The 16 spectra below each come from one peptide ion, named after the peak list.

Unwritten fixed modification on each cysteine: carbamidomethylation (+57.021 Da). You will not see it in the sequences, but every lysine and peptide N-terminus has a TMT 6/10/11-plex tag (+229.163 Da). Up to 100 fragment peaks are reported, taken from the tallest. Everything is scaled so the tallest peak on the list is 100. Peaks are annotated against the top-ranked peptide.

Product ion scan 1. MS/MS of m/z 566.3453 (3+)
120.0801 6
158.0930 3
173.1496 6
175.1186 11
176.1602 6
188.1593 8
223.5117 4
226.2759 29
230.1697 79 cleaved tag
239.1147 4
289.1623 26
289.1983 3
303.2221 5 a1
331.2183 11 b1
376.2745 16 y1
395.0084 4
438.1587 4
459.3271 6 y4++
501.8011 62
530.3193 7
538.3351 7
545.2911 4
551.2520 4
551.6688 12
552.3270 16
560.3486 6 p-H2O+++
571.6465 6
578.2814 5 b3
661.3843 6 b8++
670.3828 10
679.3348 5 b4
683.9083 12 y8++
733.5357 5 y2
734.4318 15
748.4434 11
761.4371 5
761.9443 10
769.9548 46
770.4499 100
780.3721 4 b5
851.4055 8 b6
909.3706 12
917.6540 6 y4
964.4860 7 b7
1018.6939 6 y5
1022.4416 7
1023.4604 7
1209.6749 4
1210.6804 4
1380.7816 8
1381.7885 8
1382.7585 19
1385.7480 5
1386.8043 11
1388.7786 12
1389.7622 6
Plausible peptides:
  TCSTTALKK, very high
Modifications: only the fixed ones
Formula: C65[13C]12H136N15[15N]3O21S
Bond coverage: 7 of 8
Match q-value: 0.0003
Protein's organism: Homo sapiens
Neutral mass: 1696.014 Da
Order not fixed by the main ion series: C2-S3

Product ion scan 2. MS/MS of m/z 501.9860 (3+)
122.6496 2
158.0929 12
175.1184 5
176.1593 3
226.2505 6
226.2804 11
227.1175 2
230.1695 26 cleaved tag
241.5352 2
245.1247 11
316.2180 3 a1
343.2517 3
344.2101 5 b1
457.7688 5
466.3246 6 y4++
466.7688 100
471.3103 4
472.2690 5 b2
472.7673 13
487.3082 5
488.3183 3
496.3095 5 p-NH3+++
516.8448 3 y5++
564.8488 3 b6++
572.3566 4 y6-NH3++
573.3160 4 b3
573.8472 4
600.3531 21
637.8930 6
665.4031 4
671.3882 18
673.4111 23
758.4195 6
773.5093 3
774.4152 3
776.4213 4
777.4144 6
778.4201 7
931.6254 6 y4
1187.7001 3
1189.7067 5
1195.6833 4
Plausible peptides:
  NQTPTKK, high
Modifications: only the fixed ones
Formula: C58[13C]12H121N14[15N]3O18
Bond coverage: 4 of 6
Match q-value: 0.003
Protein's organism: Homo sapiens
Neutral mass: 1502.936 Da
Order not fixed by the main ion series: P4-K6

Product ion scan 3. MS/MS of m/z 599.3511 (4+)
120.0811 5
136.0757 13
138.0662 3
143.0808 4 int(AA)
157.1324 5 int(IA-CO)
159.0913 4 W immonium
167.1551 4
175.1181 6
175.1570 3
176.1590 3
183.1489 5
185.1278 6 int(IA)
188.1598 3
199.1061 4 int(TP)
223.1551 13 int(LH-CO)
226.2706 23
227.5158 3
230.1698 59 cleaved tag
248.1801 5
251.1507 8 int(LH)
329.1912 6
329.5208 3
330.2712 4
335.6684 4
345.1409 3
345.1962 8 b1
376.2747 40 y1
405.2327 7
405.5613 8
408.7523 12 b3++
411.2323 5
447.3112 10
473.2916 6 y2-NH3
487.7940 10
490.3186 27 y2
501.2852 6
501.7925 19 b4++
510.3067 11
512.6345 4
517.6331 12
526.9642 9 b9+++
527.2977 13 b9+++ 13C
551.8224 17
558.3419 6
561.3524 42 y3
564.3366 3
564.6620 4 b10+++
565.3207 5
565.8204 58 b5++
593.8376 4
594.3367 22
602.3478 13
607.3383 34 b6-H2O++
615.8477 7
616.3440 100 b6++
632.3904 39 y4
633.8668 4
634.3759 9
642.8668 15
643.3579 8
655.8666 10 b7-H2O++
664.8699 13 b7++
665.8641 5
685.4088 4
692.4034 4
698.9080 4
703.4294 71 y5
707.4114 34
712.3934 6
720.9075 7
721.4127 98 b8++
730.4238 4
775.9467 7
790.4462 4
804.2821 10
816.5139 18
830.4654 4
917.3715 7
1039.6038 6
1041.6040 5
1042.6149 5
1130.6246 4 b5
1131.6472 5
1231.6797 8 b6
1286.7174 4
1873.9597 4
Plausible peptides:
  DKNWQTPLHIAAANK, very high
Modifications: only the fixed ones
Formula: C100[13C]12H179N26[15N]3O28
Bond coverage: 13 of 14
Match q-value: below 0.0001
Protein's organism: Homo sapiens
Neutral mass: 2393.375 Da
Order not fixed by the main ion series: K2-N3

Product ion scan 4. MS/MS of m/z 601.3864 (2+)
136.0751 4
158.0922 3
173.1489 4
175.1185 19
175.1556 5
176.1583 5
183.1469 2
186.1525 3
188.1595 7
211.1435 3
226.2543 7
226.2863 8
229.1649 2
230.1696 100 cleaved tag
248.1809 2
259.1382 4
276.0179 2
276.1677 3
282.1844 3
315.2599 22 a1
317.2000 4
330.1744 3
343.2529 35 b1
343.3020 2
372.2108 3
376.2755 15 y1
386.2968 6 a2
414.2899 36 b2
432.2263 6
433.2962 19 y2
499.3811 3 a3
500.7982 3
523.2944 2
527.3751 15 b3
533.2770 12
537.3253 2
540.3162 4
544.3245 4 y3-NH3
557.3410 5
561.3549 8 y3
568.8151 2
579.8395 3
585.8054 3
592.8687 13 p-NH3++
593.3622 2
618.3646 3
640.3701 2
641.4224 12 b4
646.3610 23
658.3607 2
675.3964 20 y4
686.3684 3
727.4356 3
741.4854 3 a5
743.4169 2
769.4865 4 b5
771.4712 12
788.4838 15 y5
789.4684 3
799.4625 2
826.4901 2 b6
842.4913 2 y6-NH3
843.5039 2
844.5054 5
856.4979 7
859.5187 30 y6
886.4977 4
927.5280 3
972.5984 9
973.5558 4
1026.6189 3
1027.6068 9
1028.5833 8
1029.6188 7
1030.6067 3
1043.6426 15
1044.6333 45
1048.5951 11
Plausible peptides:
  LALNQGK, very high
Modifications: only the fixed ones
Formula: C48[13C]8H98N12[15N]2O14
Bond coverage: 6 of 6
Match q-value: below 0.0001
Protein's organism: Homo sapiens
Neutral mass: 1200.758 Da
Order not fixed by the main ion series: none

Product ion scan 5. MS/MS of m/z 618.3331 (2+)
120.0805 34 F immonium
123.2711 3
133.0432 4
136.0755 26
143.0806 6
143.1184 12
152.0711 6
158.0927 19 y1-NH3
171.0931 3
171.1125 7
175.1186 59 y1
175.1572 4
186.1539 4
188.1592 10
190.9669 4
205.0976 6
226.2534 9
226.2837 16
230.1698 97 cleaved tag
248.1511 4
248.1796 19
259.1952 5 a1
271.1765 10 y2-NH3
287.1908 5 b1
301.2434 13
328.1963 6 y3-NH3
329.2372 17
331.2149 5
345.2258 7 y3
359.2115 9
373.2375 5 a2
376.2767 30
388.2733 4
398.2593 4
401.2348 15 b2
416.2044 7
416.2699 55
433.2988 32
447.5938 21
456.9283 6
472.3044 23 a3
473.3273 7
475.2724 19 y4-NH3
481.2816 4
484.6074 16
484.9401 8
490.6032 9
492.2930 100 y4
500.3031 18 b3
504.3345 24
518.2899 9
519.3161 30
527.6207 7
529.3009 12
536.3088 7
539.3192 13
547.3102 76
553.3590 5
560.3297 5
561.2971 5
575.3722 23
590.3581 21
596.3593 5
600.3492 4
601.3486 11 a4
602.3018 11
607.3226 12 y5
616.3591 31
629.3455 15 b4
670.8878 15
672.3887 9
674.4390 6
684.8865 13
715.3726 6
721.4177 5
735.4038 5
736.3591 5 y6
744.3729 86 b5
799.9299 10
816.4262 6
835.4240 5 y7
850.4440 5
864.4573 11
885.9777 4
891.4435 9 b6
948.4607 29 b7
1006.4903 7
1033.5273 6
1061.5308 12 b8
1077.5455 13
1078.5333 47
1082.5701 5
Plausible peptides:
  GNVEDFGLR, very high
Modifications: only the fixed ones
Formula: C51[13C]4H87N14[15N]O17
Bond coverage: 8 of 8
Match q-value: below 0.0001
Protein's organism: Homo sapiens
Neutral mass: 1234.652 Da
Order not fixed by the main ion series: none

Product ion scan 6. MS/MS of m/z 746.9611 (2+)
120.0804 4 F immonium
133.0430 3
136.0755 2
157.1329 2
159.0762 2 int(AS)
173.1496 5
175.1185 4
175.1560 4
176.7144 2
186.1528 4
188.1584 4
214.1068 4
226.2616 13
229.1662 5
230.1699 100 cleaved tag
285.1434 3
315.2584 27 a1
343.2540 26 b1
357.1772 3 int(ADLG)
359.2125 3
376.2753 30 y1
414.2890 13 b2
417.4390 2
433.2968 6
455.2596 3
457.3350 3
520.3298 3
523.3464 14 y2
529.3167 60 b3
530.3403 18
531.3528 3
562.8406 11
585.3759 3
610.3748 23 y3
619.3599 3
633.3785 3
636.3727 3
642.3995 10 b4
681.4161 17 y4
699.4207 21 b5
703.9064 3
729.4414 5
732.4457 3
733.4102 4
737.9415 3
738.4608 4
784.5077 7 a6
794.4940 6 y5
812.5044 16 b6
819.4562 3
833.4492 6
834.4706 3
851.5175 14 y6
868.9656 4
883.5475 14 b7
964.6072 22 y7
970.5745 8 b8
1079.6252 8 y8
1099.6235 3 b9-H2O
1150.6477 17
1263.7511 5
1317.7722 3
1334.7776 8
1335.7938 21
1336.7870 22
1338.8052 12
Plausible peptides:
  IADLGLASFK, very high
Modifications: only the fixed ones
Formula: C64[13C]8H119N13[15N]2O18
Bond coverage: 9 of 9
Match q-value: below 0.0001
Protein's organism: Homo sapiens
Neutral mass: 1491.908 Da
Order not fixed by the main ion series: none

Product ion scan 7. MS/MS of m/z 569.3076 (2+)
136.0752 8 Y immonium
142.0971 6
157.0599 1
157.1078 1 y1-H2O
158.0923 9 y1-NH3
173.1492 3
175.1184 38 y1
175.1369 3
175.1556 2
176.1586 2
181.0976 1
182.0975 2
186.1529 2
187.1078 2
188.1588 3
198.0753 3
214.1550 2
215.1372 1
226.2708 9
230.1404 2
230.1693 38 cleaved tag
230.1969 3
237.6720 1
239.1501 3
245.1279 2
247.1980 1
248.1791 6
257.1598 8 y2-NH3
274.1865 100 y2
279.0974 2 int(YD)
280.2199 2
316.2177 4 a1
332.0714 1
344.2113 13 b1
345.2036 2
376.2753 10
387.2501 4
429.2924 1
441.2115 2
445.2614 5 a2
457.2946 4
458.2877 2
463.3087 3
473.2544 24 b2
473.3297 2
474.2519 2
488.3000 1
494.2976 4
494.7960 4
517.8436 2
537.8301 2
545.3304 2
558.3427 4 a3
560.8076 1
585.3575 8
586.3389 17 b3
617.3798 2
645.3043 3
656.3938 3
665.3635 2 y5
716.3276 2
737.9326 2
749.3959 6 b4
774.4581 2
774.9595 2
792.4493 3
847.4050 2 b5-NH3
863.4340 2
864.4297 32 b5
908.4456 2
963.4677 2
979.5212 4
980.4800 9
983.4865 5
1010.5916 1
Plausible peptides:
  NEIYDVR, very high
Modifications: only the fixed ones
Formula: C47[13C]4H81N12[15N]O16
Bond coverage: 6 of 6
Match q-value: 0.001
Protein's organism: Homo sapiens
Neutral mass: 1136.601 Da
Order not fixed by the main ion series: none

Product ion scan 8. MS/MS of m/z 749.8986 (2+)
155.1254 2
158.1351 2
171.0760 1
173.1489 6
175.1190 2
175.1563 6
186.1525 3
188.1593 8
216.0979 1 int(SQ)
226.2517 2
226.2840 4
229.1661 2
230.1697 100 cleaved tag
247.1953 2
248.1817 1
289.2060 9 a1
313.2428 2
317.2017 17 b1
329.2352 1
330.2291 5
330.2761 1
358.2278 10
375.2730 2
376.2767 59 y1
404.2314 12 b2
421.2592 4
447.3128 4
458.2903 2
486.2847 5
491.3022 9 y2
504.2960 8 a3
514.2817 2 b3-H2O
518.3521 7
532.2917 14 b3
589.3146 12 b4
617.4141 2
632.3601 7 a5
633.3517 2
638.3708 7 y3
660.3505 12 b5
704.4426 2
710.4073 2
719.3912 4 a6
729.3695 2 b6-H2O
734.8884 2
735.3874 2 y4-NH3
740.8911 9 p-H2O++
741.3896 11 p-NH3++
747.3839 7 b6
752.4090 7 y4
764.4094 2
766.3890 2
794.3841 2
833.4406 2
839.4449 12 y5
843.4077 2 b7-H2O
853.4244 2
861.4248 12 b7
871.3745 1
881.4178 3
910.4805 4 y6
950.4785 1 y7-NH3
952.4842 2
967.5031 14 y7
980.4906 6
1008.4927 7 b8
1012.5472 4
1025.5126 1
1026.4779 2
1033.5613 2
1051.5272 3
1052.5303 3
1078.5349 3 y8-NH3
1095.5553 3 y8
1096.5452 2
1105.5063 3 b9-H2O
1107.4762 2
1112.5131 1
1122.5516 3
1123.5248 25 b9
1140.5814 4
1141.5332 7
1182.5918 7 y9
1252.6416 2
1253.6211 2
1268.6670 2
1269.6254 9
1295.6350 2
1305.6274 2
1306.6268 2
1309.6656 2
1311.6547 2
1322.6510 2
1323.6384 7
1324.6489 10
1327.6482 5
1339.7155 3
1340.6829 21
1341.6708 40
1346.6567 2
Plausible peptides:
  SSQGASNFDK, very high
Modifications: only the fixed ones
Formula: C58[13C]8H105N15[15N]2O22
Bond coverage: 9 of 9
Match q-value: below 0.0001
Protein's organism: Homo sapiens
Neutral mass: 1497.783 Da
Order not fixed by the main ion series: none

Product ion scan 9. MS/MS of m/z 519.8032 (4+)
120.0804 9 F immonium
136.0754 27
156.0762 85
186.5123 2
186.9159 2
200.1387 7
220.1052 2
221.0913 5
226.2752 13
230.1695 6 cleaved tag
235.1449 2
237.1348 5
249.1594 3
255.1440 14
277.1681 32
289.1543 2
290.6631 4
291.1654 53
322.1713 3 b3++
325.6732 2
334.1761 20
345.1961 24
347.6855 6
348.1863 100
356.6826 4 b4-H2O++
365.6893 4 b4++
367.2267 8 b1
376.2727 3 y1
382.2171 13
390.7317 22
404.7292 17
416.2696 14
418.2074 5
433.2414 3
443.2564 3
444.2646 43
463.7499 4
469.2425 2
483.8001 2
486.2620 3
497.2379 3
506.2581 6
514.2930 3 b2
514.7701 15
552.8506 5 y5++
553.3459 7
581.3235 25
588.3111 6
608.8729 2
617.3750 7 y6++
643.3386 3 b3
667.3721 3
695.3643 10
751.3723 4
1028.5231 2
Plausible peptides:
  HFESLEEELKK, high
Modifications: only the fixed ones
Formula: C86[13C]12H157N18[15N]3O27
Bond coverage: 7 of 10
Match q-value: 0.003
Protein's organism: Homo sapiens
Neutral mass: 2075.184 Da
Order not fixed by the main ion series: E7-K10

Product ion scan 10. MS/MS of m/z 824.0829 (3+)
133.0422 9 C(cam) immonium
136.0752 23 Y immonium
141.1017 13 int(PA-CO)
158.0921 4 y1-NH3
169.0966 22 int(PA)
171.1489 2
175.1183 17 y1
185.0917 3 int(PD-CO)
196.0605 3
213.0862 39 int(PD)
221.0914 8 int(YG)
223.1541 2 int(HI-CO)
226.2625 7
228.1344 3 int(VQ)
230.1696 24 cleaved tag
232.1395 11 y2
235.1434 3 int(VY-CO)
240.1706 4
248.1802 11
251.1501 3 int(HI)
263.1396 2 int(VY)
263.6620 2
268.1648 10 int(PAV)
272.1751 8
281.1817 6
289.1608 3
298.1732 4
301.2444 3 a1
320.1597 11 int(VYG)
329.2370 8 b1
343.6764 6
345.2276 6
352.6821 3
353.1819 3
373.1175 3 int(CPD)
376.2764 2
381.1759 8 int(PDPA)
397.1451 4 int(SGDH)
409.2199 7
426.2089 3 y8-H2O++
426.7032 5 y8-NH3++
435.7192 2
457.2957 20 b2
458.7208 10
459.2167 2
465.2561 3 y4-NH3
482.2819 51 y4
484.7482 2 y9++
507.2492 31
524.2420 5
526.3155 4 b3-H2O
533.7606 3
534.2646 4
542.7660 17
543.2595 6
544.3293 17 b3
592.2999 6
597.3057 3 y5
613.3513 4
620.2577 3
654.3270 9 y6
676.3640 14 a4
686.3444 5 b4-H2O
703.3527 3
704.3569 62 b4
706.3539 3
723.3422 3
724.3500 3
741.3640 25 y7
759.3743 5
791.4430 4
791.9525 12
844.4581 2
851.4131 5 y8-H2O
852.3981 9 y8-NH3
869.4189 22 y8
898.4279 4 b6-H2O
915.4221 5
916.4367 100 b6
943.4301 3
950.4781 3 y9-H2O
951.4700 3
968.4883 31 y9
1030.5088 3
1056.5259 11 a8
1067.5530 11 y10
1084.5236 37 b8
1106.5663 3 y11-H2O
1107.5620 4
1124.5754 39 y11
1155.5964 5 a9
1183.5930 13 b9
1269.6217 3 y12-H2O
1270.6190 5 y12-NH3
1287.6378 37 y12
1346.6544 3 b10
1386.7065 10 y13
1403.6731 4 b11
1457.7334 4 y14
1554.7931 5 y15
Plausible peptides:
  VQSCPDPAVYGVVQSGDHIGR, very high
Modifications: only the fixed ones
Formula: C103[13C]4H169N30[15N]O34S
Bond coverage: 18 of 20
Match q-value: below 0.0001
Protein's organism: Homo sapiens
Neutral mass: 2469.227 Da
Order not fixed by the main ion series: P5-D6, H18-I19

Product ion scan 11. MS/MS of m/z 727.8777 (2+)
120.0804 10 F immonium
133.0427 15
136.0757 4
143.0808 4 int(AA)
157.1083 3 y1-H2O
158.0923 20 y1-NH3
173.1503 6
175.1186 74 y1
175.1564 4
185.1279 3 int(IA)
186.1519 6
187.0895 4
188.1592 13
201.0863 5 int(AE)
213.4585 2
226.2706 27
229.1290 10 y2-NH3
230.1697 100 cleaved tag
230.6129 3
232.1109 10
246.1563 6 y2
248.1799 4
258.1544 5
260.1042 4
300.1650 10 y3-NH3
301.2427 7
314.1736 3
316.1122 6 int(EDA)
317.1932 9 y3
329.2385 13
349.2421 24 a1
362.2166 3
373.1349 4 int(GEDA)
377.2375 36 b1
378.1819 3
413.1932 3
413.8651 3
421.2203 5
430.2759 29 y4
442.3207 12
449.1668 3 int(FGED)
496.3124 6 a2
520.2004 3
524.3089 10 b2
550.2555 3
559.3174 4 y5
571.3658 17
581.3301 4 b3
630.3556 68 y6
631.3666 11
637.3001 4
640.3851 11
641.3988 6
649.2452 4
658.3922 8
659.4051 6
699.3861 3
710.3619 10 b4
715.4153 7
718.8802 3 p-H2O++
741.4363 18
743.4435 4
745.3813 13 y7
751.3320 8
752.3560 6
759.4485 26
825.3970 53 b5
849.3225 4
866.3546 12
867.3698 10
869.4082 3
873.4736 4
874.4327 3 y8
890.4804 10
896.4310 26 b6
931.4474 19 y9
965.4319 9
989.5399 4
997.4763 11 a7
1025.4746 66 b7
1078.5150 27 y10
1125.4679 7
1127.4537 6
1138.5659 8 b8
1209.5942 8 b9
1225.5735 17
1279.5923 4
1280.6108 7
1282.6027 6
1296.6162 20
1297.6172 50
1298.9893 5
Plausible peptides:
  FFGEDAEIAAR, very high
Modifications: only the fixed ones
Formula: C63[13C]4H100N15[15N]O20
Bond coverage: 10 of 10
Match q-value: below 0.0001
Protein's organism: Homo sapiens
Neutral mass: 1453.741 Da
Order not fixed by the main ion series: none

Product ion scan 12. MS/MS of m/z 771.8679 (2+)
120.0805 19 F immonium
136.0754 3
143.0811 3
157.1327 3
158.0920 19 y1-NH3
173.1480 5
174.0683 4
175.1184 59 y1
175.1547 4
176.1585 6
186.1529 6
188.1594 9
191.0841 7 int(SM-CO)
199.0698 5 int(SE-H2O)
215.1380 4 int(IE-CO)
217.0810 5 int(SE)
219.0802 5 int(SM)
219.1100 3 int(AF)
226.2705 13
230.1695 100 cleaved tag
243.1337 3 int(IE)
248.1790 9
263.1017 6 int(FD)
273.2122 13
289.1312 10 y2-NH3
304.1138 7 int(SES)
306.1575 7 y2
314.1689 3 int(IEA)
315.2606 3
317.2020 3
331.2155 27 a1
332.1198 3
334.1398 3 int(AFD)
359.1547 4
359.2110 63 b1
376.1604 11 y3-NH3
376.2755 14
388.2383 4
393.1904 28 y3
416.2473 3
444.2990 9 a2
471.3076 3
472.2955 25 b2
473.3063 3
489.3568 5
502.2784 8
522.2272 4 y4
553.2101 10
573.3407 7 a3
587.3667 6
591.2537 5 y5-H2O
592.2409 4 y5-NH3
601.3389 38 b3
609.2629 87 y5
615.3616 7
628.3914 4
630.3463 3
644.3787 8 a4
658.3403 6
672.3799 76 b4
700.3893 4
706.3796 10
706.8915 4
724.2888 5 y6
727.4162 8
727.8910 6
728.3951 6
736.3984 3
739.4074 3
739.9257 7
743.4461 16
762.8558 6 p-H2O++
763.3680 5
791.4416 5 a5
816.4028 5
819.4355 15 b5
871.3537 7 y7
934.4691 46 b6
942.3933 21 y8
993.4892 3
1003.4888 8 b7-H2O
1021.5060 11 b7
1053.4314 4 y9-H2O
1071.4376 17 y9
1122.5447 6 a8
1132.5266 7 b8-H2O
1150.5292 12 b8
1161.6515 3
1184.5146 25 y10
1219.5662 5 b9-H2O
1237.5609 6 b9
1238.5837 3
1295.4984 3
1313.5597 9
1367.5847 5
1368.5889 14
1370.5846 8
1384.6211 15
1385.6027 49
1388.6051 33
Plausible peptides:
  EIEAFDSESMR, very high
Modifications: only the fixed ones
Formula: C62[13C]4H104N15[15N]O24S
Bond coverage: 10 of 10
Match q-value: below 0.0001
Protein's organism: Homo sapiens
Neutral mass: 1541.721 Da
Order not fixed by the main ion series: none

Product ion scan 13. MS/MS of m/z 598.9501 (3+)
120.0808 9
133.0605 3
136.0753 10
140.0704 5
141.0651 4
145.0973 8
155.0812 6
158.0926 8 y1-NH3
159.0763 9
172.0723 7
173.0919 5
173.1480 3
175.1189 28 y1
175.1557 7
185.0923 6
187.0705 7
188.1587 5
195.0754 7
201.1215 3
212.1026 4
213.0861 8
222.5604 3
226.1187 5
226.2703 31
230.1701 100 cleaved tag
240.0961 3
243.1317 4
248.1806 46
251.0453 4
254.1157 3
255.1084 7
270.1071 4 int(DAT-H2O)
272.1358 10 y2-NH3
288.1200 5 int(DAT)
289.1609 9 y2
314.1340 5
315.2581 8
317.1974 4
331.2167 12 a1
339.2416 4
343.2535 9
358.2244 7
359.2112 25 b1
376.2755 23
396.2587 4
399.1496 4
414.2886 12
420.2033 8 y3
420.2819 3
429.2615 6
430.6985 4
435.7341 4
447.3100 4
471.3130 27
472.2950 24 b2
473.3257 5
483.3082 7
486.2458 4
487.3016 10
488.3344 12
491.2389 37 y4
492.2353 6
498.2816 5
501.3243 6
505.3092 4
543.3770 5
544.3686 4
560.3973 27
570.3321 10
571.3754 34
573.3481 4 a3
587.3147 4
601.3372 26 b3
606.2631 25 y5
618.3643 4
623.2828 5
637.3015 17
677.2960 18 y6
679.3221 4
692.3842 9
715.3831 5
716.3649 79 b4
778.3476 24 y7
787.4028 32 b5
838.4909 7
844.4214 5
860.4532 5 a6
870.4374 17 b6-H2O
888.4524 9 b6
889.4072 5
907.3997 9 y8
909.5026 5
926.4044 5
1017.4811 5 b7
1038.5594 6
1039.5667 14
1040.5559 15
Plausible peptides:
  ELEDATETADAMNR, very high
Modifications: only the fixed ones
Formula: C69[13C]4H120N19[15N]O30S
Bond coverage: 13 of 13
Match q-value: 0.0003
Protein's organism: Homo sapiens
Neutral mass: 1793.828 Da
Order not fixed by the main ion series: none

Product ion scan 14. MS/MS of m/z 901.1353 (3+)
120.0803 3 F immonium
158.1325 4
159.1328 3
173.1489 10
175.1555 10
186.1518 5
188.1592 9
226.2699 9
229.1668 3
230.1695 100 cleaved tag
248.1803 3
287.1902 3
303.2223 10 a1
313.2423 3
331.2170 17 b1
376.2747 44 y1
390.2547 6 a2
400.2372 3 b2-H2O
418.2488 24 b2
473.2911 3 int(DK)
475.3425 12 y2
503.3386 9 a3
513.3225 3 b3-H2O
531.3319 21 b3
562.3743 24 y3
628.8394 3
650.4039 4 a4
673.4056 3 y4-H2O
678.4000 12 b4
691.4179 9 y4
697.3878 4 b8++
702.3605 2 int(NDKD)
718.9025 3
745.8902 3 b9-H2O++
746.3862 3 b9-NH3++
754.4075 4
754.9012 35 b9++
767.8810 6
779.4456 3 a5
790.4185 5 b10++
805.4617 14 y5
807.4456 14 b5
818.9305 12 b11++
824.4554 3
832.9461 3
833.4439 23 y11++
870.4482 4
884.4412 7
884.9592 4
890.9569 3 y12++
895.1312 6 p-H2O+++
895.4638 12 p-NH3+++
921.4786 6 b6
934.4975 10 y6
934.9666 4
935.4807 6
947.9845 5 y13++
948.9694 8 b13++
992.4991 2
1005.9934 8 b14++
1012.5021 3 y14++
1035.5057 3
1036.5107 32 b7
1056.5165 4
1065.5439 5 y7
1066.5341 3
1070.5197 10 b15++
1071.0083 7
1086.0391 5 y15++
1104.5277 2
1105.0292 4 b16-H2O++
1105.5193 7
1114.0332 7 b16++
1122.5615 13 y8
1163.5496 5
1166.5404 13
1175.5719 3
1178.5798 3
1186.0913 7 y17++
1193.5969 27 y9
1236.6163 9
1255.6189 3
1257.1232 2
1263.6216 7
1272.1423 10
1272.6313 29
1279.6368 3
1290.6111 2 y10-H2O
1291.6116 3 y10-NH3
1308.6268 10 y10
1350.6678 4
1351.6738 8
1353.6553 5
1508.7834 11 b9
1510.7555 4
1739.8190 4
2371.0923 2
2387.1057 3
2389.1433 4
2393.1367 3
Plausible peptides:
  TSLFENDKDAGMENESVK, very high
Modifications: only the fixed ones
Formula: C107[13C]12H192N25[15N]3O40S
Bond coverage: 17 of 17
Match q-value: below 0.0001
Protein's organism: Homo sapiens
Neutral mass: 2700.384 Da
Order not fixed by the main ion series: none

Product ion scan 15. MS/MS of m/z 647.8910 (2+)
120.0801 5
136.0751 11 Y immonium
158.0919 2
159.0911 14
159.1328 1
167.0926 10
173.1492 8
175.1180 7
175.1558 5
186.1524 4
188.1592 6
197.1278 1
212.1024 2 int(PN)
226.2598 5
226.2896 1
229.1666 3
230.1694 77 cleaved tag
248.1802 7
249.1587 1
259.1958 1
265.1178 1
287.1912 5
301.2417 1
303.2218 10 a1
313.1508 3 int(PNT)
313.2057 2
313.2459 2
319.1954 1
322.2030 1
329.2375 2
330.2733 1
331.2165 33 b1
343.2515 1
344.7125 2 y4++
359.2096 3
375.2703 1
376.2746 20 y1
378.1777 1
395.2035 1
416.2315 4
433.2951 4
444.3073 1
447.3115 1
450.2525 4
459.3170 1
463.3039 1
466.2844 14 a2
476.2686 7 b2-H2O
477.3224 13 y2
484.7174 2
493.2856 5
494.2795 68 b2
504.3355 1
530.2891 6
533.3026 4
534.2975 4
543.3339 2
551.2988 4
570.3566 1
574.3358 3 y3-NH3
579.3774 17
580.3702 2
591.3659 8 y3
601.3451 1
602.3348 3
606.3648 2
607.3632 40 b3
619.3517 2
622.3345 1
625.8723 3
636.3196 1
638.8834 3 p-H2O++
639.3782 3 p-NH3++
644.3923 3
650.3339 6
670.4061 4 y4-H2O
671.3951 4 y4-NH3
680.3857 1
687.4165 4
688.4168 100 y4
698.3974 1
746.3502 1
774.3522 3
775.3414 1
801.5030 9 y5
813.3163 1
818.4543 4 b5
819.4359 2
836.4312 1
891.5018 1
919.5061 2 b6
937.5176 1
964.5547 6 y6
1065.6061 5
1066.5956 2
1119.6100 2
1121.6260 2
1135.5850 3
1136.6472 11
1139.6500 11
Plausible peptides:
  TYIPNTK, very high
Modifications: only the fixed ones
Formula: C54[13C]8H101N11[15N]2O16
Bond coverage: 6 of 6
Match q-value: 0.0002
Protein's organism: Homo sapiens
Neutral mass: 1293.767 Da
Order not fixed by the main ion series: none

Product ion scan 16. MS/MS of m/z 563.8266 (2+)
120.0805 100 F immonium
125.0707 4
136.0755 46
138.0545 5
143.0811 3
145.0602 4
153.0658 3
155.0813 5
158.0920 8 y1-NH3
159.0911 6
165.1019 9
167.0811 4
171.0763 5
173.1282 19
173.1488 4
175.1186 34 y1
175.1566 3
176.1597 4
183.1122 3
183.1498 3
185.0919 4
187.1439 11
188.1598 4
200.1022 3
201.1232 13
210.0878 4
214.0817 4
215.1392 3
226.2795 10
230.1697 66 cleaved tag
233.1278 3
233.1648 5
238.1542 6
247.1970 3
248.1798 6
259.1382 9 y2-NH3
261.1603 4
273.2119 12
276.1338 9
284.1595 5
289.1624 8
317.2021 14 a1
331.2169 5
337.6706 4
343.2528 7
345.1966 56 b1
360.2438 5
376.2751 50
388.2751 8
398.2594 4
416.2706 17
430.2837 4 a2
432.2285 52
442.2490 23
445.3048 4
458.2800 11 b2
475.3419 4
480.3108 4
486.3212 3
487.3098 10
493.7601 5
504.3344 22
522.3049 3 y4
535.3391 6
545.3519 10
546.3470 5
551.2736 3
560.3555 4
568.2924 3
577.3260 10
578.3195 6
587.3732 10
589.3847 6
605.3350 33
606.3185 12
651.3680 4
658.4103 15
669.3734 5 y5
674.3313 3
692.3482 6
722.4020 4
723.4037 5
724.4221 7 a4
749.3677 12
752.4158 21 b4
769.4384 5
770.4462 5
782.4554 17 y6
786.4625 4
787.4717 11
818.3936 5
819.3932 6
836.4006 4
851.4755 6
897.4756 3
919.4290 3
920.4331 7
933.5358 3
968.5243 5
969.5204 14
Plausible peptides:
  DLFFVTR, very high
Modifications: only the fixed ones
Formula: C51[13C]4H84N11[15N]O13
Bond coverage: 5 of 6
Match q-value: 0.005
Protein's organism: Homo sapiens
Neutral mass: 1125.639 Da
Order not fixed by the main ion series: V5-T6

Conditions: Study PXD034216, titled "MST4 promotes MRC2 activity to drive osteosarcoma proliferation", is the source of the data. Source species: Homo sapiens. The sample: strain: SaOS-2; material: osteosarcoma cells; tmt mix: MST4 overexpression and empty vector control, three replicates each. The digesting enzyme was trypsin. The mass spectrometer used was Orbitrap Fusion, with HCD as the fragmentation method.